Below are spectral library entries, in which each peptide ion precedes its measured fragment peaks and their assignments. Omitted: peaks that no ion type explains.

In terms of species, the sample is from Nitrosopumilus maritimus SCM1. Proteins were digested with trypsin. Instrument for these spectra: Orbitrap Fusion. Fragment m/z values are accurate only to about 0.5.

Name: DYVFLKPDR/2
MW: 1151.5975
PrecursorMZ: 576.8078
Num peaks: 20
120.0 137 immonium F
136.1 162 immonium Y
175.1 352 y1
251.1 684 a2
279.1 806 b2
378.2 523 b3
379.2 113 b3 iso1
387.2 476 y3
437.8 481 y7²⁺
498.2 71 y4-NH3
515.4 515 y4
516.2 143 y4 iso1
519.3 144 y8²⁺
525.3 98 b4
628.4 538 y5
629.4 106 y5 iso1
775.5 999 y6
776.6 480 y6 iso1
874.5 372 y7
875.6 191 y7 iso1
ID confidence: confident

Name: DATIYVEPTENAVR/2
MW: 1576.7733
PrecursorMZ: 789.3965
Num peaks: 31
136.1 39 immonium Y
159.1 22 a2
175.1 23 y1
187.1 100 b2
260.1 26 a3
270.2 366 b3-H2O
288.1 332 b3
373.2 36 a4
383.3 304 b4-H2O
393.8 21 y7²⁺
401.2 138 b4
459.3 49 y4
536.4 32 a5
546.3 76 b5-H2O
564.3 87 b5
588.4 22 y5
645.4 77 b6-H2O
646.4 29 b6-H2O iso1
663.3 35 b6
689.5 20 y6
769.5 33 y7-NH3
786.5 818 y7
897.5 69 y8-H2O
915.5 670 y8
1014.6 700 y9
1015.6 260 y9 iso1
1159.6 25 y10-H2O
1177.7 999 y10
1178.7 427 y10 iso1
1290.8 83 y11
1291.7 26 y11 iso1
ID confidence: confident

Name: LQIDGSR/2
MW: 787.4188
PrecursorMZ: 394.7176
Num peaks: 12
157.2 999 y1-H2O
175.2 309 y1
214.2 100 a2
225.2 219 b2-NH3
242.2 387 b2
319.2 641 y3
434.3 351 y4
547.3 965 y5
548.3 338 y5 iso1
658.4 290 y6-NH3
659.3 149 y6-NH3 iso1
675.4 281 y6
ID confidence: confident

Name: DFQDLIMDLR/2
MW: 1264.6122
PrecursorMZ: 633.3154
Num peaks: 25
120.1 157 immonium F
175.1 179 y1
235.1 999 a2
263.1 206 b2
288.2 925 y2
373.1 43 b3-H2O
391.2 162 b3
403.3 215 y3
488.2 46 b4-H2O
489.2 59 b4-NH3
493.3 227 y8-H2O²⁺
506.2 297 b4
534.3 533 y4
602.4 53 b5-NH3
619.2 102 b5
647.4 853 y5
648.4 181 y5 iso1
760.5 492 y6
761.5 128 y6 iso1
875.5 878 y7
876.5 410 y7 iso1
986.5 188 y8-NH3
987.5 104 y8-NH3 iso1
1003.5 417 y8
1004.6 211 y8 iso1
ID confidence: confident

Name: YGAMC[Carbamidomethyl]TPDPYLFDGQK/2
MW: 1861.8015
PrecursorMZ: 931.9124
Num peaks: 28
147.1 37 y1
221.1 155 b2
292.2 491 b3
332.2 122 y3
395.1 63 a4
423.2 80 b4
447.3 152 y4
448.2 47 y4 iso1
555.2 36 a5
583.3 36 b5
594.4 188 y5
595.4 34 y5 iso1
656.3 35 a6
666.3 58 b6-H2O
684.3 43 b6
707.4 112 y6
896.4 37 b8
949.6 59 y8-H2O
967.5 670 y8
968.5 175 y8 iso1
1082.6 66 y9
1161.7 40 y10-H2O
1179.6 999 y10
1180.7 375 y10 iso1
1280.7 276 y11
1281.6 120 y11 iso1
1440.7 240 y12
1441.7 124 y12 iso1
ID confidence: confident

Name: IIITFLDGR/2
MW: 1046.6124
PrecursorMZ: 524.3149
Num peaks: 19
120.1 108 immonium F
175.1 49 y1
199.2 770 a2
215.1 74 y2-NH3
227.2 486 b2
232.2 190 y2
340.3 45 b3
347.2 67 y3
460.3 110 y4
607.4 262 y5
608.3 81 y5 iso1
691.4 33 y6-NH3
708.4 641 y6
709.4 270 y6 iso1
804.5 31 y7-NH3
821.5 999 y7
822.5 455 y7 iso1
934.6 100 y8
935.6 52 y8 iso1
ID confidence: confident